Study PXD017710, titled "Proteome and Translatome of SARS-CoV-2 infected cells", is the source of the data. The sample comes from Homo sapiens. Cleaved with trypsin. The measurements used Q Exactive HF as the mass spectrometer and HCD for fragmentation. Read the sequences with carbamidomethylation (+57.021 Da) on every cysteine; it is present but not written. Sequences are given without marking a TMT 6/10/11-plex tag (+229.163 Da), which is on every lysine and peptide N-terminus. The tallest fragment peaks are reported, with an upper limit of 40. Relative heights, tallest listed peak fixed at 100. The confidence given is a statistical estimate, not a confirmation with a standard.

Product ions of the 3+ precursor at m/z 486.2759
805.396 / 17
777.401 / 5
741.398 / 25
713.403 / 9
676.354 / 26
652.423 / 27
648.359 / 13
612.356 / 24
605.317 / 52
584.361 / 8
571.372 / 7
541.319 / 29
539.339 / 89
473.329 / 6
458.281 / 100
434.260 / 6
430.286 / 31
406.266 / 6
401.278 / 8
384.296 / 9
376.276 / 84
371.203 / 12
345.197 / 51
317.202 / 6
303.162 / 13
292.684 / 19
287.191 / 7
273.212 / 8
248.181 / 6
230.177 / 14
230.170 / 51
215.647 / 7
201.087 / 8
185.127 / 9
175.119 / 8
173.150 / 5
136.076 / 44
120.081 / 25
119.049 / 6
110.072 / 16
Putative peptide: DIM[+15.9949]AEIYK
Reliability: 99%
Alternatives: none in contention
Mods: oxidation on M3
Molecular formula: C60[13C]8H111N11[15N]2O19S
Theoretical neutral mass: 1455.8049 Da
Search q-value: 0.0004
From protein: Cathepsin B (CTSB, P07858)
Protein's organism: Homo sapiens
Stretches of unproven order: none
Identified fragments: y1 = 376.276 | y2 = 539.339 | y3 = 652.423 | b1 = 345.197 | b2 = 458.281 | b3 = 605.317 | b4 = 676.354 | b5 = 805.396 | b3-CH4SO = 541.319 | b4-CH4SO = 612.356 | b5-CH4SO = 741.398 | a1 = 317.202 | a2 = 430.286 | a4 = 648.359 | a5 = 777.401 | internal AE = 201.087 | imm(Y) = 136.076 | intact tag = 230.170